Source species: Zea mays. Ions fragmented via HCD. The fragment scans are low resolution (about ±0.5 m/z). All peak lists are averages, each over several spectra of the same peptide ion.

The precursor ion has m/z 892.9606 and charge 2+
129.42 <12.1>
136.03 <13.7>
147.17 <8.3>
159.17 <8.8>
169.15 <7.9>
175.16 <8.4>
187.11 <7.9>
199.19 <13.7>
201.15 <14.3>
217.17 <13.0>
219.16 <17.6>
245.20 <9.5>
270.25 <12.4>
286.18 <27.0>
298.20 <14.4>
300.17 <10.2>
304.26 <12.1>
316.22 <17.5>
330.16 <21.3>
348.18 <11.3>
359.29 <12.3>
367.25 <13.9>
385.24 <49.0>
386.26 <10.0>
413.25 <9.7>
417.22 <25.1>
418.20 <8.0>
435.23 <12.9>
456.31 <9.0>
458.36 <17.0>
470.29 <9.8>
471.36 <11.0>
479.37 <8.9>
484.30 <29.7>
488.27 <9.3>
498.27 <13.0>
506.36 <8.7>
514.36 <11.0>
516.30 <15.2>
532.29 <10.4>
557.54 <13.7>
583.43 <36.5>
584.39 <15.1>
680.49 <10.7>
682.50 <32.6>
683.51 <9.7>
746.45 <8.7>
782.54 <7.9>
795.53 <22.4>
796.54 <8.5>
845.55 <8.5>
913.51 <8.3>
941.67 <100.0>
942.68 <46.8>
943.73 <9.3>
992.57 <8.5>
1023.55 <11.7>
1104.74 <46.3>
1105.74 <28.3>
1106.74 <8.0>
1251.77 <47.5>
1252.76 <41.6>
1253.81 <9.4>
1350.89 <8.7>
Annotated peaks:
147.17,y(1) +K
359.29,y(3) +VL
458.36,y(4) +V
557.54,y(5) +V
941.67,y(9)
471.36,y(9)²⁺
1104.74,y(10) +Y
1251.77,y(11) +F
1350.89,y(12) +V
219.16,b(2) +MS
348.18,b(3) +E
435.23,b(4) +S
201.15,b(2)-H2O
330.16,b(3)-H2O
417.22,b(4)-H2O
516.30,b(5)-H2O
506.36,a(5)
913.51,a(8)
136.03,imm Y
418.20,b(4)-H2O isotope
942.68,y(9) isotope
1105.74,y(10) isotope
1252.76,y(11) isotope
Putative peptide: MSESVFYPATDVVVLK (confidence 0.99)
PTMs: none
Theoretical neutral mass: 1783.9066 Da
Matched intensity: 49%
Backbone bonds with an ion: 10 of 15
Order not shown by the fragments: M1-S2, P8-D11, V14-L15